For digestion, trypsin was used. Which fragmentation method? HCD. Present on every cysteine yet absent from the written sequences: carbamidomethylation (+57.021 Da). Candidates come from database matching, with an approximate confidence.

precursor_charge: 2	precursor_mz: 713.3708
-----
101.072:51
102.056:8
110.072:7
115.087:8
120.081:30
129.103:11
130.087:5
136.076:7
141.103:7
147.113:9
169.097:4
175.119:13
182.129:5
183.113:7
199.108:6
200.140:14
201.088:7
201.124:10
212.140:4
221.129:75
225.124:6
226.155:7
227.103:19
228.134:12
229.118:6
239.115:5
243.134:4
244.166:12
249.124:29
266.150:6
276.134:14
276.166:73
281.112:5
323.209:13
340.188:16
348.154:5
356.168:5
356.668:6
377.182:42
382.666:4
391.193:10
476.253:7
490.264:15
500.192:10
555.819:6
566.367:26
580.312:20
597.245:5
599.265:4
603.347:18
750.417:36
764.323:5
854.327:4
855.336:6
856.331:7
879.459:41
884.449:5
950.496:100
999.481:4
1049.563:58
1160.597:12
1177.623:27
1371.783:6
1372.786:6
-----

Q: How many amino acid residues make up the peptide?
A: 12 amino acid residues.

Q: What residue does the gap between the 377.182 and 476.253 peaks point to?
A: It works out to 99.071, which fits valine (V) (residue mass 99.068).

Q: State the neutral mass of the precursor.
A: Computed: 1424.727 Da. Method: (m/z − 1.00728) × 2.

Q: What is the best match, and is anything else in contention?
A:
  TFQVAEFIVDTR - secure, 99%

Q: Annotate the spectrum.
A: 101.07 imm. Q, 102.06 imm. E, 120.08 imm. F, 175.12 y1, 200.14 QV-CO internal, 201.09 AE internal, 221.13 a2, 228.13 QV internal, 249.12 b2, 276.13 FQ internal, 276.17 y2, 348.15 AEF internal, 377.18 b3, 391.19 y3, 476.25 b4, 490.26 y4, 580.31 y10-H2O++, 603.35 y5, 750.42 y6, 879.46 y7, 950.50 y8, 1049.56 y9, 1160.60 y10-NH3, 1177.62 y10

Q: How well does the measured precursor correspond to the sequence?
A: Theory gives m/z 713.3723; the error is then -2.1 ppm.